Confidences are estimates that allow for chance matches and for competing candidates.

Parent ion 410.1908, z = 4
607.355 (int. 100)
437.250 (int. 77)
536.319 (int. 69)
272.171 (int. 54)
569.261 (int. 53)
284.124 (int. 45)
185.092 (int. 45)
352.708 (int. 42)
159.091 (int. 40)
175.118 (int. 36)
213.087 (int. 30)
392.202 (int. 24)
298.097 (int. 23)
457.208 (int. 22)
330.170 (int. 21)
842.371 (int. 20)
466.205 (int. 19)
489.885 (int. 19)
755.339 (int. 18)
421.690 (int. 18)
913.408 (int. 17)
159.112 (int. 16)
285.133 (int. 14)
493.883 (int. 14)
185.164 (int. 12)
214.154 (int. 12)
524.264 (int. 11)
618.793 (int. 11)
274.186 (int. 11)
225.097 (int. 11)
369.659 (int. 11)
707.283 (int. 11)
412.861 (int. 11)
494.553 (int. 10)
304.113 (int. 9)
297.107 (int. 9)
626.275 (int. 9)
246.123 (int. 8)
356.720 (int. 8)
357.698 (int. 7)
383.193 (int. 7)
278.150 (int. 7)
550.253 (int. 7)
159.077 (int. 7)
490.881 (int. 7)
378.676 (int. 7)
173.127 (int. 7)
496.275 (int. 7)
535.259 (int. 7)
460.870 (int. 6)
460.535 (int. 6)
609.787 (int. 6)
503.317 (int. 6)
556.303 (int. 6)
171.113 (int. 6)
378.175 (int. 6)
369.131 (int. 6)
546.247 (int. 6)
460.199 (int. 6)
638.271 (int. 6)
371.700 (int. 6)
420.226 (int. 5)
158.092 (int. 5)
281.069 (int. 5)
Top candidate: [+57.0215]-LAC[+57.0215]HSVASWC[+57.0215]HPR 0.75 / LAC[+57.0215]H[+57.0215]SVASWC[+57.0215]HPR 0.10
Observed mass: 1636.734 Da
Matched peaks, taking the likeliest candidate:
mz,ion
272.171,y(2)
569.261,y(4)
159.091,immonium W
175.118,y(1)
392.202,y(3)-NH3
457.208,y(7)++
842.371,y(6)
466.205,y(11)+++
489.885,y(12)+++
755.339,y(5)
421.690,y(6)++
913.408,y(7)
285.133,y(4)++
214.154,a(2)
618.793,y(10)++
369.659,y(5)-NH3++
412.861,y(10)+++
626.275,b(5)
550.253,y(9)++
609.787,y(10)-H2O++
171.113,b(1)
378.175,y(5)++
369.131,int AC[+57.0215]H
158.092,y(1)-NH3

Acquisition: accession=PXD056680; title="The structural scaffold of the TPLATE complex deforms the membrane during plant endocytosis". Taxon: Arabidopsis thaliana. For digestion, trypsin was used.